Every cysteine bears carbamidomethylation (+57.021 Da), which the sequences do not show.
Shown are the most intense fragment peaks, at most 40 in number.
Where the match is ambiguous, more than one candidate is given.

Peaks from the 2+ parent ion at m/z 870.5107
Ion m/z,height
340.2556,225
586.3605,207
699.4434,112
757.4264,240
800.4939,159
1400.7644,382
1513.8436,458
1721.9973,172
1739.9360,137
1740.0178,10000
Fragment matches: 586.3605 y5, 699.4434 y6 +L, 800.4939 y7 +T, 1400.7644 y12, 1513.8436 y13 +I, 757.4264 y13²⁺, 340.2556 b3 +ILI, 1740.0178 p
Best hit: ILILDKDETLAQVLR
Confidence: 90%
Not ruled out: none found
Formula: C78H138N20O24
Intensity explained: 97%
Cleavages seen: 5 of 14
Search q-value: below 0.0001

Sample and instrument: The proteins underwent trypsin digestion.